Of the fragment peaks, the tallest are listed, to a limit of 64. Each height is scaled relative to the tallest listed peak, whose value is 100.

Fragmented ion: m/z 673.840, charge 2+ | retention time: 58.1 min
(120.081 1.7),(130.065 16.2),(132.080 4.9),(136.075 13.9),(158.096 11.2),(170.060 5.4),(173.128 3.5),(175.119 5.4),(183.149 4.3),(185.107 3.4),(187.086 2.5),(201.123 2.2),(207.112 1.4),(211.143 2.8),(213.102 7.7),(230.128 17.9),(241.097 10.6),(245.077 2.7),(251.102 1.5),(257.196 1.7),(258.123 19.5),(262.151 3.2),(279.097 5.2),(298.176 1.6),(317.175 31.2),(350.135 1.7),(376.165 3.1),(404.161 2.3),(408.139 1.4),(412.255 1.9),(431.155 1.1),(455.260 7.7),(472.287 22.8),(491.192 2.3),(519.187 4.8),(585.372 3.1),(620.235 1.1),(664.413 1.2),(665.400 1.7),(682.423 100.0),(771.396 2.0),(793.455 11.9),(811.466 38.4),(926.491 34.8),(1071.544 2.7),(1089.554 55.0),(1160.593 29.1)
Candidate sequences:
#1 WAYDEPLPISR, probability 99%
Mods: none; Chemical formula: C63H91N15O18; Share of listed intensity explained: 77%; Bonds covered: 9 of 10; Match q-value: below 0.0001; Protein: Proteasome subunit alpha type (A0A5K4F0M9); Species: Schistosoma mansoni
Fragment annotation: 175.119 y1; 262.151 y2; 472.287 y4; 585.372 y5; 682.423 y6; 811.466 y7; 926.491 y8; 1089.554 y9; 1160.593 y10; 258.123 b2; 455.260 y4-NH3; 664.413 y6-H2O; 665.400 y6-NH3; 793.455 y7-H2O; 1071.544 y9-H2O; 230.128 a2; 173.128 int(IS-CO); 183.149 int(PL-CO); 201.123 int(IS); 211.143 int(PL); 245.077 int(DE); 251.102 int(YD-CO); 279.097 int(YD); 298.176 int(PIS); 350.135 int(AYD); 408.139 int(YDE); 136.075 Y immonium

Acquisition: The sample was sourced from Schistosoma mansoni. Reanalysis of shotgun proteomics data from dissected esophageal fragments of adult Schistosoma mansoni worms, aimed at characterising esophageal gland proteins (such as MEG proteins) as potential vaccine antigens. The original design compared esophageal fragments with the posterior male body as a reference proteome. Conditions of this sample: material: esophageal fragment of adult worm; time: adult, 45 days after mouse infection. Proteolytic enzyme: trypsin. Mass spectrometer used: Q Exactive HF.